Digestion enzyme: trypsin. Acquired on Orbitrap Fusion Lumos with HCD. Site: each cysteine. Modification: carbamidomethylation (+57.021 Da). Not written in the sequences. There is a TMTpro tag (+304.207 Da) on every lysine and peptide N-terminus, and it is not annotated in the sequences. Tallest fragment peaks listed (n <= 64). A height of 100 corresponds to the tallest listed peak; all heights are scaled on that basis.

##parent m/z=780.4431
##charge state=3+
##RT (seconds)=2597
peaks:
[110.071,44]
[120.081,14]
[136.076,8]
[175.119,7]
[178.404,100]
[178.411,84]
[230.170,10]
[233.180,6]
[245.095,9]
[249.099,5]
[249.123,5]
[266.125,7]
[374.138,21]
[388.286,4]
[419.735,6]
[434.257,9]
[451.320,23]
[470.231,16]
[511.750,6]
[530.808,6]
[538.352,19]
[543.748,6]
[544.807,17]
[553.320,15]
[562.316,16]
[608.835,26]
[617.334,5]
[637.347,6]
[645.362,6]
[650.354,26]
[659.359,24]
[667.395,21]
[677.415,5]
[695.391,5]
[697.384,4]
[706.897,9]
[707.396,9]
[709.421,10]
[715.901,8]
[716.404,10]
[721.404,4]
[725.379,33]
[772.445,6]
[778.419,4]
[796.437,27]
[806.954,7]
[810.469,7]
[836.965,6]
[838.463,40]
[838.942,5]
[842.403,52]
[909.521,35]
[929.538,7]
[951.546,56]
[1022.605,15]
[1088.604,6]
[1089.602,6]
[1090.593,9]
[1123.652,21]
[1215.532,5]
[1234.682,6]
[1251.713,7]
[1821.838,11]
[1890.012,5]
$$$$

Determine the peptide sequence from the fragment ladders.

A precursor at m/z 780.4431 with charge 3+ means a neutral mass of 2338.307 Da.

Stepping through the y ions from the C-terminus, beginning from water plus a proton (19.018):
y1 451.320: +432.302 = K(+304.21)
y2 538.352: +87.032 = S
y3 667.395: +129.043 = E
y4 796.437: +129.042 = E
y5 909.521: +113.084 = L/I
y6 1022.605: +113.084 = L/I
y7 1123.652: +101.047 = T
y8 1251.713: +128.061 = Q
The whole peptide (MH+) lies 1087.60 above the last y ion, matching unidentified residues

Stepping through the b ions from the N-terminus, beginning from a proton (1.007):
b1 434.257: +433.250 = E with the terminal +304.21
b2 562.316: +128.059 = Q
b3 725.379: +163.063 = Y
b4 838.463: +113.084 = L/I
b5 951.546: +113.083 = L/I
b6 1088.604: +137.058 = H

Peptide matched to the spectrum: EQYILHQTLLEESK, computed mass 2338.303 Da. The steps do not tell L from I, so the letters chosen there are not shown by the ladders.

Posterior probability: 99%
Annotation:
- imm. H, 110.07
- imm. Y, 136.08
- internal-HQ, 266.13
- b1, 434.26
- y1, 451.32
- y2, 538.35
- b6++, 544.81
- y7-H2O++, 553.32
- b2, 562.32
- b7++, 608.84
- b8-H2O++, 650.35
- b8++, 659.36
- y3, 667.40
- a3, 697.38
- b9-H2O++, 706.90
- b9-NH3++, 707.40
- b9++, 715.90
- b9++ M+1, 716.40
- b3, 725.38
- b10++, 772.45
- y4, 796.44
- a4, 810.47
- b11++, 836.97
- b4, 838.46
- y5, 909.52
- b5, 951.55
- y6, 1022.61
- b6, 1088.60
- b6 M+1, 1089.60
- y7, 1123.65
- y8-NH3, 1234.68
- y8, 1251.71